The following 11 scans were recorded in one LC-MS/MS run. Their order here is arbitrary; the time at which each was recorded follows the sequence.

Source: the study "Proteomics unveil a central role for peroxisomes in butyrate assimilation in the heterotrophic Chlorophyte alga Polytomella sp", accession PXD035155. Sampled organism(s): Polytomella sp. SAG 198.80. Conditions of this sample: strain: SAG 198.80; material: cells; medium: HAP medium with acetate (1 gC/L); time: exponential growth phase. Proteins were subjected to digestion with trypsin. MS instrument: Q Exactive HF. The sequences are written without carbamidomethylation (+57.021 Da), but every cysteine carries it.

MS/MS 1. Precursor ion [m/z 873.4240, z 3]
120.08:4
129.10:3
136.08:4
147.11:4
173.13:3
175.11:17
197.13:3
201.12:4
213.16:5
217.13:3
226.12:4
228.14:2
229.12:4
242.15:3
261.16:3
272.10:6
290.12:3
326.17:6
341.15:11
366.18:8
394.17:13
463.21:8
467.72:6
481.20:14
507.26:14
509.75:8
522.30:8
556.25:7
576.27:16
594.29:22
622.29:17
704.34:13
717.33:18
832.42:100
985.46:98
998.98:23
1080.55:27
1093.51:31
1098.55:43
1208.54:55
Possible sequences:
* EVHDIYDLLSPQDFNPLDLCSK: 99%
Fragment assignments: y7 (832.42), b8 (985.46), y10 (1208.54), b9 (1098.55), y9 (1093.51), b9-H2O (1080.55), b17++ (998.98), b5 (594.29), y12++ (717.33), y5 (622.29), b5-H2O (576.27), y4 (507.26), b4 (481.20), y3 (394.17), internal-PQD (341.15), b3 (366.18), internal-PLD (326.17), internal-PQ (226.12), a2 (201.12), immonium Y (136.08), immonium F (120.08), b2 (229.12), y1 (147.11), y1-H2O (129.10)
tR = 60.0 min

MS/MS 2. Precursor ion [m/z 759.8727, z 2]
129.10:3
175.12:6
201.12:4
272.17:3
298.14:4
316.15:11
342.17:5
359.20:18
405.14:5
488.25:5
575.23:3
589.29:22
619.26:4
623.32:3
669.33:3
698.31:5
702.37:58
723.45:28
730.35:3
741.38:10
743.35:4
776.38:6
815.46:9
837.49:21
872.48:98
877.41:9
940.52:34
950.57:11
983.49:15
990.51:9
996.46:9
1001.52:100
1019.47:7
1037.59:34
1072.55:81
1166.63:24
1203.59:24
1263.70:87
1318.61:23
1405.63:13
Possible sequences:
* LSDMAEGIITEPSR: 99%
Fragment assignments: y9 (1001.52), y8 (872.48), y10 (1072.55), y6 (702.37), y11 (1203.59), y12 (1318.61), y5 (589.29), y3 (359.20), y9-H2O (983.49), y13 (1405.63), b3 (316.15), y7 (815.46), y1 (175.12), y4 (488.25), y3-NH3 (342.17), internal-SDMA (405.14), b3-H2O (298.14), b2 (201.12)
tR = 27.2 min

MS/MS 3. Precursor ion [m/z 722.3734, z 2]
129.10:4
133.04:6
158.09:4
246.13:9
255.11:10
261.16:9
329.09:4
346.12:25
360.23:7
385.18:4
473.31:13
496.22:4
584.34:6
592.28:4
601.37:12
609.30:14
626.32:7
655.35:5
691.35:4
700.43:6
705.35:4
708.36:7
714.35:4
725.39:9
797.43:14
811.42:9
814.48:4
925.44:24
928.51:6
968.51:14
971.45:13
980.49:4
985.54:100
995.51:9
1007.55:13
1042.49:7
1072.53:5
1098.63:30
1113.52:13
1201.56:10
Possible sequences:
* NACIGNNVQLVNK: 99%
Fragment assignments: y9 (985.54), y10 (1098.63), b3 (346.12), y9-NH3 (968.51), y4 (473.31), b9 (971.45), y5 (601.37), y2 (261.16), y3 (360.23), y5-NH3 (584.34), y8 (928.51), y6 (700.43), immonium C(cam) (133.04), internal-GNNV (385.18), a2 (158.09), b3-NH3 (329.09), y7 (814.48), y1-H2O (129.10)
tR = 15.8 min

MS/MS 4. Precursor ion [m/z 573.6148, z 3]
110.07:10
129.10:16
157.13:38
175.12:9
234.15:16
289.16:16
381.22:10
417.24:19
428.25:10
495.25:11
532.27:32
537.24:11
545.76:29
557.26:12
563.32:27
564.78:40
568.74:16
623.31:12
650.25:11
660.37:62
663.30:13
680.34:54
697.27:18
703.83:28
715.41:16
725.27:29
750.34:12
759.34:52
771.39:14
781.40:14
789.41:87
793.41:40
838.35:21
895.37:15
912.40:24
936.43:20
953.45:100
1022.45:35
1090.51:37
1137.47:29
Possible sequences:
* AIQGATSHCLGQNFSK: 99%
Fragment assignments: y8 (953.45), y6 (680.34), y14-NH3++ (759.34), y7 (793.41), a2 (157.13), y9 (1090.51), b10-NH3 (1022.45), y9++ (545.76), y13++ (703.83), y8-NH3 (936.43), y2 (234.15), y1-H2O (129.10), y6-NH3 (663.30), y5 (623.31), y9-NH3++ (537.24), y4 (495.25), y3 (381.22), immonium H (110.07)
tR = 12.5 min

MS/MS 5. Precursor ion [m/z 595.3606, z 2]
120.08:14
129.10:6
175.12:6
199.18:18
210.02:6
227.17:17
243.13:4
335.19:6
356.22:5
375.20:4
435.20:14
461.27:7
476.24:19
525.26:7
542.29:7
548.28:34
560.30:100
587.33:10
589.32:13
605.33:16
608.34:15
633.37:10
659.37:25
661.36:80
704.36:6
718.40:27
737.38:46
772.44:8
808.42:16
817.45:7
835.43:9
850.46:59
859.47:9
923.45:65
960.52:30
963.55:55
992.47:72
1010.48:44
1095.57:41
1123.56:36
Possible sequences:
* ILILEFSQVK: 99%
Fragment assignments: y7 (850.46), y8 (963.55), y6 (737.38), a2 (199.18), b2 (227.17), y5 (608.34), immonium F (120.08), y4 (461.27), y1-H2O (129.10)
tR = 44.4 min

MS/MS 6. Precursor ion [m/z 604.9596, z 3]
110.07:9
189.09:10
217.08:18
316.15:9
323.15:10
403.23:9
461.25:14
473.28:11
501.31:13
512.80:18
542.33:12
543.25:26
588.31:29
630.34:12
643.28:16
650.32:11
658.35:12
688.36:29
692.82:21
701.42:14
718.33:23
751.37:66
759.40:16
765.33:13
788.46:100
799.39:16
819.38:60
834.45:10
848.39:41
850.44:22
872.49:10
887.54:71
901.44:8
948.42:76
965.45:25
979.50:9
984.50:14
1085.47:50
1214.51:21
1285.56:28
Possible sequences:
* SEVIVAEHETAEDEVR: 99%
Fragment assignments: y8 (948.42), y7 (819.38), y9 (1085.47), y11 (1285.56), y9++ (543.25), y6 (718.33), y12++ (692.82), y10 (1214.51), b2 (217.08), y11++ (643.28), a2 (189.09), immonium H (110.07), y3 (403.23), b3 (316.15)
Further peaks fit a co-eluting peptide: SGTDVYDQGIR/2 at m/z 605.79, with y4 (473.28), y5 (588.31), y6 (751.37), y7 (850.44)
tR = 13.7 min

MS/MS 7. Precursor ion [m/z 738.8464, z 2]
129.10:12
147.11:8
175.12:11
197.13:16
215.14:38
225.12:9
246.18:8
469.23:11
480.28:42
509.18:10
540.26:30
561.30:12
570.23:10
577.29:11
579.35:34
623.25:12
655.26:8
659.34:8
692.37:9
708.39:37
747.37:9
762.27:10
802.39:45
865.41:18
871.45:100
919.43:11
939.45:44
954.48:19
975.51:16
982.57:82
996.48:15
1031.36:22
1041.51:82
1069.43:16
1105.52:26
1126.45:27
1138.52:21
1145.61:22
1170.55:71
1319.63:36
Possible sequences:
* EIESM(+15.99)YEVSFVK: 99%
Fragment assignments: y7 (871.45), y4 (480.28), a2 (215.14), y6 (708.39), y5 (579.35), y9 (1105.52), y8-CH4SO (954.48), y1-H2O (129.10), b2-H2O (225.12), y2 (246.18), y1 (147.11)
tR = 28.9 min

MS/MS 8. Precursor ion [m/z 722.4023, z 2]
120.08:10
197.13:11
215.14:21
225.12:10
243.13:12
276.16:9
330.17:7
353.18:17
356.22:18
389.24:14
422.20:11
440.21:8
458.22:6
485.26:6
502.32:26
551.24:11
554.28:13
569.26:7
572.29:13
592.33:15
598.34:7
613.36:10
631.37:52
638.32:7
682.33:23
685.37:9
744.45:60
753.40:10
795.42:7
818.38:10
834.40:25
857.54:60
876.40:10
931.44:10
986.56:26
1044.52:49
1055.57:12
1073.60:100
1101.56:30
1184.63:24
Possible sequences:
* ELQSELIELLEK: 99%
Fragment assignments: y9 (1073.60), y6 (744.45), y7 (857.54), y5 (631.37), y8 (986.56), y4 (502.32), y10-NH3 (1184.63), b6-H2O (682.33), a2 (215.14), internal-ELI (356.22), b3-H2O (353.18), y10-H2O++ (592.33), y3 (389.24), b2 (243.13), b9 (1055.57), b2-H2O (225.12), y5-H2O (613.36), y2 (276.16), b4-H2O (440.21), b7-H2O (795.42), b5-H2O (569.26), internal-SEL (330.17), internal-ELIE (485.26), b4 (458.22)
tR = 54.6 min

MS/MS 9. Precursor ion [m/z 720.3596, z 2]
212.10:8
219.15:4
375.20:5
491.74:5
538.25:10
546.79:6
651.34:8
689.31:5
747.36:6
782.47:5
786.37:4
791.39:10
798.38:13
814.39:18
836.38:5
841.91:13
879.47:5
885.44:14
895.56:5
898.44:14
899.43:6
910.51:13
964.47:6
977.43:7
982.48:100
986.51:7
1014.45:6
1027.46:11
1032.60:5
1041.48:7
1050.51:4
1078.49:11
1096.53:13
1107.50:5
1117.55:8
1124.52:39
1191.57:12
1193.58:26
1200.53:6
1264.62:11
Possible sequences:
* FVPNPAYIDEFK: 99%
Fragment assignments: y8 (982.48), y10 (1193.58), y6 (814.39), y7 (885.44), y9 (1096.53), y4 (538.25), y5 (651.34), internal-PN (212.10), y8-H2O (964.47), y8++ (491.74), internal-PAYIDE (689.31), a2 (219.15)
tR = 38.4 min

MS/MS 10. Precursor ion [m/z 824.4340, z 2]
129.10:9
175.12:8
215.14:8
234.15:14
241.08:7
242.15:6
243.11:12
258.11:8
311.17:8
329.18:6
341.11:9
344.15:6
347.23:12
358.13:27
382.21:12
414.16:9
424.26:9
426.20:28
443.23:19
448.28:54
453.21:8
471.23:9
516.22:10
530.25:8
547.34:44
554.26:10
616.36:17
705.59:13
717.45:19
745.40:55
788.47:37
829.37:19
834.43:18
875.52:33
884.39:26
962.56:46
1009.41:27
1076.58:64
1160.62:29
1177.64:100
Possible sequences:
* GGQDLTNSSAAVVTLSK: 99%
Fragment assignments: y12 (1177.64), y11 (1076.58), y4 (448.28), y10 (962.56), y5 (547.34), y8 (788.47), y9 (875.52), y12-NH3 (1160.62), b4 (358.13), a5 (443.23), y7 (717.45), y2 (234.15), b3 (243.11), y3 (347.23), b6-H2O (554.26), b5 (471.23), y1-H2O (129.10), b4-NH3 (341.11), b5-H2O (453.21), internal-LTN-H2O (311.17), internal-LT (215.14), internal-LTN (329.18), internal-AAV (242.15)
tR = 22.0 min

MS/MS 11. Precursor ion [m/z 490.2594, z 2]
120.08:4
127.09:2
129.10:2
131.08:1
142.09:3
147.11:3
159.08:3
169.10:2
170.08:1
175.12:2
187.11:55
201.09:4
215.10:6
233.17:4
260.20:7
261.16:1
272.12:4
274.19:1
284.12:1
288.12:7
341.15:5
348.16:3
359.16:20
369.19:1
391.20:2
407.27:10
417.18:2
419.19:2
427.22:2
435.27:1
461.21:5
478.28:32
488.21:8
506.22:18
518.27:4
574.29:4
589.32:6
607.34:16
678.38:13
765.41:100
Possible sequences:
* DVSAEAFIK: 99%
Fragment assignments: y7 (765.41), a2 (187.11), internal-SAEA (359.16), y5 (607.34), y6 (678.38), y3 (407.27), internal-SAE (288.12), y2 (260.20), b2 (215.10), internal-AE (201.09), internal-FI-CO (233.17), internal-AEA (272.12), immonium F (120.08), internal-EAF (348.16), y1 (147.11), internal-SA (159.08), y1-H2O (129.10), internal-AEAF (419.19), b3-H2O (284.12), internal-FI (261.16), internal-SA-CO (131.08)
tR = 25.8 min